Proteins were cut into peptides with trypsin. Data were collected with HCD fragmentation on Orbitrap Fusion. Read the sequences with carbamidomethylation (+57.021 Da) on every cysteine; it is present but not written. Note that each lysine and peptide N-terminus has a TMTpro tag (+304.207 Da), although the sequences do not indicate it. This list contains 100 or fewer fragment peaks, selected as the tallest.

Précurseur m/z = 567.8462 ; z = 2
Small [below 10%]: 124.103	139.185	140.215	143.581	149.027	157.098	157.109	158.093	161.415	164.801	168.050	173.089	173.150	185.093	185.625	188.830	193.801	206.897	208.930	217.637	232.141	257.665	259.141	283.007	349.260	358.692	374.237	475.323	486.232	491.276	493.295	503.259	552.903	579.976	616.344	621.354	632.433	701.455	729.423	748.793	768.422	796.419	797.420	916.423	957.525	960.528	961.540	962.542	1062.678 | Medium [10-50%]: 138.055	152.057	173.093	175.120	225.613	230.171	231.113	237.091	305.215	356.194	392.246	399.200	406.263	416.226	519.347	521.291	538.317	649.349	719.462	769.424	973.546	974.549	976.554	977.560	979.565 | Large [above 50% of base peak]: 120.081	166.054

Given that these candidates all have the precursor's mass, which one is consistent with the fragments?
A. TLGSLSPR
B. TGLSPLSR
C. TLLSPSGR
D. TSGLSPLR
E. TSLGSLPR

TLLSPSGR, labeled C.

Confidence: secure, 99%
Fragment ions: {"175.120": "y_1", "232.141": "y_2", "416.226": "y_4", "503.259": "y_5", "616.344": "y_6", "729.423": "y_7", "406.263": "b_1", "519.347": "b_2", "632.433": "b_3", "719.462": "b_4", "157.109": "y_1-H2O", "158.093": "y_1-NH3", "399.200": "y_4-NH3", "486.232": "y_5-NH3", "701.455": "b_4-H2O", "305.215": "intact tag"}